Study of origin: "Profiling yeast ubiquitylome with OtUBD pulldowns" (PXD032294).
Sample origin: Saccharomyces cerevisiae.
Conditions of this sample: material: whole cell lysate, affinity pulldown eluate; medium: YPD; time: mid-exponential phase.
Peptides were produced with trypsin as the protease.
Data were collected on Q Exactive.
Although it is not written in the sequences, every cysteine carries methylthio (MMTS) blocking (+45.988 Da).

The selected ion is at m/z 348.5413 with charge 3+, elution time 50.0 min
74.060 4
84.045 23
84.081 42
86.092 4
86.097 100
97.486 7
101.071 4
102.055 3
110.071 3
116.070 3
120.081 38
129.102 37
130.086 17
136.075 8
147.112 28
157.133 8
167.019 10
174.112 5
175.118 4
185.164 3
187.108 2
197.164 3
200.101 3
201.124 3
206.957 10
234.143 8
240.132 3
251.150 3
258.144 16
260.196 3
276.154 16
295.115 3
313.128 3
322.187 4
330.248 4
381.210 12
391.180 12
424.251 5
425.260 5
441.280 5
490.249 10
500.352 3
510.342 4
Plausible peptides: {"KIAQLVDEK": "99%"}
Modified residues: none | Monoisotopic mass: 1042.6023 Da | Precursor mass error: -0.2 ppm | Bonds covered: 5 of 8 | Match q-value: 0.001 | From protein: Glutamine--tRNA ligase (GLN4, P13188) | Residues: 500-508 | Species: Saccharomyces cerevisiae | Observed mass: 1042.602 Da | Order not fixed by the main ion series: K1-Q4
What each peak is: 74.060 (y1++); 84.045 (E-H2O immonium); 84.081 (K-NH3 immonium); 86.097 (L/I immonium); 101.071 (Q immonium); 102.055 (E immonium); 129.102 (y1-H2O+); 130.086 (y1-NH3+); 147.112 (y1+); 200.101 (internal AQ); 258.144 (y2-H2O+); 276.154 (y2+); 391.180 (y3+); 424.251 (b4-NH3+); 441.280 (b4+); 490.249 (y4+)